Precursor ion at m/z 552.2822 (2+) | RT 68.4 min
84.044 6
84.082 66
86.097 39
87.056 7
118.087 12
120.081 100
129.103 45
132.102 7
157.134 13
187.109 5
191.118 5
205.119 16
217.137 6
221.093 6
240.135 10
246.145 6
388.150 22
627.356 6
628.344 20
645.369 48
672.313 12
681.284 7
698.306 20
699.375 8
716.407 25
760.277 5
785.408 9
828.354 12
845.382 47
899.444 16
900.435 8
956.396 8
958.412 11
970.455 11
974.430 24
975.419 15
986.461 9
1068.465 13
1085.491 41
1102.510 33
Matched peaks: {"118.09": "y1 +V", "205.12": "y2 +S", "645.37": "y6", "716.41": "y7 +A", "388.15": "b3 +[Gln->pyro-Glu]-QEF", "672.31": "b6 +AGR", "785.41": "b7 +L", "899.44": "b8 +N", "986.46": "b9 +S", "187.11": "y2-H2O", "627.36": "y6-H2O", "628.34": "y6-NH3", "699.38": "y7-NH3", "84.04": "a1", "86.10": "Imm-L/I", "87.06": "Imm-N", "120.08": "Imm-F"}
Rank 1: [Gln->pyro-Glu]-QEFAGRLNSV
How sure: very likely
Alternative assignments: n/a
Calculated mass: 1102.5407 Da
Cleavages seen: 6 of 9
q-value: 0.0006
Source protein: Integrator complex subunit 13 (INTS13, Q9NVM9)
Taxon: Homo sapiens
Observed mass: 1102.550 Da
Stretches of unproven order: Q1-F3, G5-R6

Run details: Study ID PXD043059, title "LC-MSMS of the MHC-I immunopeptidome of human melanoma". Source organism: Homo sapiens. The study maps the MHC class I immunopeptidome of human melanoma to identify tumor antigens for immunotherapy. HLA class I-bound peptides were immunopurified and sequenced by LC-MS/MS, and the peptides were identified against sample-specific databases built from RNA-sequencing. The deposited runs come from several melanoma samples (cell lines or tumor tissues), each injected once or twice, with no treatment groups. There was no protease digestion in this experiment. Note that the instrument was orbitrap.